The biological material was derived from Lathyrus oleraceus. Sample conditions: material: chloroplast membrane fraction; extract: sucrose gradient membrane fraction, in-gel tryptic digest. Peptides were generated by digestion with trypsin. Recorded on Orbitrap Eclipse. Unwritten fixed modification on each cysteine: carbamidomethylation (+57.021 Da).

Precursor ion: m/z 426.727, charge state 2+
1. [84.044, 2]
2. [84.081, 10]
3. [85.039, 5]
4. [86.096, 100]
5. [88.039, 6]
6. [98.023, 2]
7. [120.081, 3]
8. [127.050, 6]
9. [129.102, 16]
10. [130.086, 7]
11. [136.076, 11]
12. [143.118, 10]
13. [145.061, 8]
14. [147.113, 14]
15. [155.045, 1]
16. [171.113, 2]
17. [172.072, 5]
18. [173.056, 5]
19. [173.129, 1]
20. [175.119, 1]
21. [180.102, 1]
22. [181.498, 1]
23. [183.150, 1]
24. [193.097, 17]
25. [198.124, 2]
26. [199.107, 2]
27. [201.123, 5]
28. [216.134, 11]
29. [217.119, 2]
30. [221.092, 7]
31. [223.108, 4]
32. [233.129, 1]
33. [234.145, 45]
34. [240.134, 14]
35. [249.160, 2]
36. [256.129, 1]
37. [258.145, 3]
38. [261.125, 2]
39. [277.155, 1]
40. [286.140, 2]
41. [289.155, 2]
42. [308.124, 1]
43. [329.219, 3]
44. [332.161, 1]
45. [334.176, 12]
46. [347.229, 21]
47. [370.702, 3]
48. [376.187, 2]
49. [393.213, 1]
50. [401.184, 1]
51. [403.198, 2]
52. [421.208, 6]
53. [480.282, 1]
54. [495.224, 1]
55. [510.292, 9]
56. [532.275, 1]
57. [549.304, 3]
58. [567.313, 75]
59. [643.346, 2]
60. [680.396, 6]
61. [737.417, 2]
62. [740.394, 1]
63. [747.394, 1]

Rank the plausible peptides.
DGIGYLSK
Match confidence: very high

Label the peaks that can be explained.
147.113 (y1 +K), 234.145 (y2 +S), 347.229 (y3 +L), 510.292 (y4 +Y), 567.313 (y5 +G), 680.396 (y6 +I), 737.417 (y7 +G), 173.056 (b2 +DG), 286.140 (b3 +I), 129.102 (y1-H2O), 130.086 (y1-NH3), 216.134 (y2-H2O), 217.119 (y2-NH3), 329.219 (y3-H2O), 549.304 (y5-H2O), 155.045 (b2-H2O), 88.039 (a1), 145.061 (a2), 258.145 (a3), 143.118 (internal GI-CO), 171.113 (internal GI), 173.129 (internal LS-CO), 193.097 (internal GY-CO), 201.123 (internal LS), 221.092 (internal GY), 249.160 (internal YL-CO), 277.155 (internal YL), 334.176 (internal IGY), 421.208 (internal GYLS), 84.081 (K-NH3 immonium), 86.096 (L/I immonium), 136.076 (Y immonium)